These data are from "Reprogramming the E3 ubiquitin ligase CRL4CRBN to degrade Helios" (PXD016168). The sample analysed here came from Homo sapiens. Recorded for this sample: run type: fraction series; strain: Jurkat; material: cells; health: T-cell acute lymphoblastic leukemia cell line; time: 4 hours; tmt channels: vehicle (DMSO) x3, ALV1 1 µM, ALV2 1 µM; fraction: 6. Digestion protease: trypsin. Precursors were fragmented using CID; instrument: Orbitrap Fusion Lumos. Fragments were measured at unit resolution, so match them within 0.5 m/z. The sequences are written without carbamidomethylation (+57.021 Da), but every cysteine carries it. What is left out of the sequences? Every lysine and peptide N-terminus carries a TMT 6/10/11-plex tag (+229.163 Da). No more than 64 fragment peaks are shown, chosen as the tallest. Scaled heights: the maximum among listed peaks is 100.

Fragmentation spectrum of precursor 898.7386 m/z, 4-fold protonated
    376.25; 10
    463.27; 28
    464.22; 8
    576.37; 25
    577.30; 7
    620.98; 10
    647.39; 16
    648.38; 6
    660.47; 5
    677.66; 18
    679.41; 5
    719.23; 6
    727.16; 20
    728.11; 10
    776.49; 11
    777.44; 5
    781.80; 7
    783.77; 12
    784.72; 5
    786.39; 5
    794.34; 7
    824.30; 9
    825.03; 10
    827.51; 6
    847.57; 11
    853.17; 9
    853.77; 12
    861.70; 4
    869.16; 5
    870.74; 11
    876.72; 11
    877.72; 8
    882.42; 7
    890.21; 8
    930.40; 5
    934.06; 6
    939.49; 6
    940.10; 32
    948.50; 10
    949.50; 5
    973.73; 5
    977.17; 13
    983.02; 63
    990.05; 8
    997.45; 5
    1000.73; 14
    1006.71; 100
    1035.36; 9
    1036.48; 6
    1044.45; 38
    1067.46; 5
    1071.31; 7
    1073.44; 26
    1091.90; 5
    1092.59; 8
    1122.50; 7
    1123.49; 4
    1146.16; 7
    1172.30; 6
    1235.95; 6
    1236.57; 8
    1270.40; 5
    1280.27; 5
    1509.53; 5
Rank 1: IKPVTENLVLSSHTGFCQSSGDEALSK
Confidence: 0.99
Other possibilities: none close
Elemental formula: C148[13C]12H262N37[15N]3O50S; Calculated mass: 3590.9223 Da; Mass error: +0.8 ppm; Explained intensity: 31%; Bonds covered: 14 of 26; Protein: Transcriptional regulator ATRX (ATRX, P46100); Protein positions: 1226-1252
Peak assignments: {"y1": 376.25, "y2": 463.27, "y2+i": 464.22, "y3": 576.37, "y3+i": 577.30, "b7^2": 620.98, "y4": 647.39, "y4+i": 648.38, "b8^2": 677.66, "b9^2": 727.16, "y5": 776.49, "y5+i": 777.44, "b10^2": 783.77, "b18^3": 824.30, "b19^3": 853.17, "b12^2": 870.74, "y7": 948.50, "y7+i": 949.50, "b14^2": 990.05, "y9": 1122.50, "y9+i": 1123.49}